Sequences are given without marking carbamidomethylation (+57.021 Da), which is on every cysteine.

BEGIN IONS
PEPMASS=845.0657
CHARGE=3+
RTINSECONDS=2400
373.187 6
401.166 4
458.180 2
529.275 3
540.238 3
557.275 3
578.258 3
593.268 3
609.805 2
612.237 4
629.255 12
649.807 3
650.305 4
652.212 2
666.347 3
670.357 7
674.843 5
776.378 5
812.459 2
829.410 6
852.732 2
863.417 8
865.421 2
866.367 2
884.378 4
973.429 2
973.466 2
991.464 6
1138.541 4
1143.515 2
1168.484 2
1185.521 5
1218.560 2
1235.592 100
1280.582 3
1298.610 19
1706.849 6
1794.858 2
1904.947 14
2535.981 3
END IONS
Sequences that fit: {"GDIDGGNPTGPGFIPFQSDTQDGIK": "fairly high"}
PTMs: none; Matched intensity: 80%; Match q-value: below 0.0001; From protein: TonB-dependent receptor (CCNA_02048, A0A0H3C9P0); Residues: 333-357; Organism: Caulobacter vibrioides
Fragment assignments:
m/z 373.187: int(PFQ)
m/z 401.166: b4
m/z 557.275: int(PTGPGF)
m/z 612.237: b7-NH3
m/z 629.255: b7
m/z 674.843: y12(2+)
m/z 776.378: y7
m/z 863.417: y8
m/z 866.367: b10-H2O
m/z 884.378: b10
m/z 973.466: y9-H2O
m/z 991.464: y9
m/z 1138.541: y10
m/z 1168.484: b13-NH3
m/z 1185.521: b13
m/z 1218.560: y11-NH3
m/z 1235.592: y11
m/z 1280.582: b14-H2O
m/z 1298.610: b14
m/z 1706.849: y16
m/z 1904.947: y18

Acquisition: The sample derives from Caulobacter vibrioides NA1000. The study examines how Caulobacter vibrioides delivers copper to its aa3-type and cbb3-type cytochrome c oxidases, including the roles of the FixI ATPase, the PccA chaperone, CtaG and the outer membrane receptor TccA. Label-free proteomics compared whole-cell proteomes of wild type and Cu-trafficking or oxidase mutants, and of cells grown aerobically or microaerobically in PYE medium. The sample: strain: NA1000; material: whole cells. Proteolytic enzyme: trypsin. Data acquired on timsTOF Pro.